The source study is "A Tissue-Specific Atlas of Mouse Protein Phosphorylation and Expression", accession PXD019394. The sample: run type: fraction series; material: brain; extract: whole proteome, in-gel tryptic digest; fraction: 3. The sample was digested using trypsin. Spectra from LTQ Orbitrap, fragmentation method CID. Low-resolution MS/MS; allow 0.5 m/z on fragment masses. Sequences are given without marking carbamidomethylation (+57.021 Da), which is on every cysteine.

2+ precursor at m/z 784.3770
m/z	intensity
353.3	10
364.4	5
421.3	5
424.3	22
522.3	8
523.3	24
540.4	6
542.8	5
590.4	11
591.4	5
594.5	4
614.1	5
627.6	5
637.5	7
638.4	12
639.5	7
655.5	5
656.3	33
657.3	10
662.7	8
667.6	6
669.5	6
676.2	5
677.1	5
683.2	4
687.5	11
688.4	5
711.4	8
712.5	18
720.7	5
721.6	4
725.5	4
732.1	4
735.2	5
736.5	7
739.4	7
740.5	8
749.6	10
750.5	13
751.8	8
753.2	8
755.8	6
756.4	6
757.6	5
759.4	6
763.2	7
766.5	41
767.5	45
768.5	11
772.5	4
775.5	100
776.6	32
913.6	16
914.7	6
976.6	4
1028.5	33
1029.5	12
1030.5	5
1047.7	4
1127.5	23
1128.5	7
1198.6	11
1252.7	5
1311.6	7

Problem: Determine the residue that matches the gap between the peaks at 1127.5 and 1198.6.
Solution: Measured gap 71.1 versus residue mass 71.0: a match to alanine (A).

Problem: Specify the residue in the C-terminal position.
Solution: Lysine, K.

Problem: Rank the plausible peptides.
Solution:
1) QQIAVDEPPPEGCK (confidence 99%)

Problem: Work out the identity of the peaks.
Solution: 353.3 -> b3-17 | 364.4 -> y3 | 424.3 -> b4-17 | 522.3 -> b5-18 | 523.3 -> b5-17 | 540.4 -> b5 | 590.4 -> y5 | 591.4 -> y5 13C | 637.5 -> b6-18 | 638.4 -> b6-17 | 655.5 -> b6 | 656.3 -> y12^2 | 669.5 -> y6-18 | 687.5 -> y6 | 688.4 -> y6 13C | 720.7 -> y13^2 | 766.5 -> b7-18 | 767.5 -> b7-17 or y7-17 | 775.5 -> precursor-18^2 | 913.6 -> y8 | 914.7 -> y8 13C | 1028.5 -> y9 | 1029.5 -> y9 13C | 1047.7 -> a10 | 1127.5 -> y10 | 1128.5 -> y10 13C | 1198.6 -> y11 | 1311.6 -> y12

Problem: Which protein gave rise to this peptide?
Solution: UDP-glucose:glycoprotein glucosyltransferase 1 (Uggt1, Q6P5E4), residues 135 to 148.

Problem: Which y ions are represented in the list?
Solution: y3, y5, y6, y8, y9, y10, y11, y12 and y13.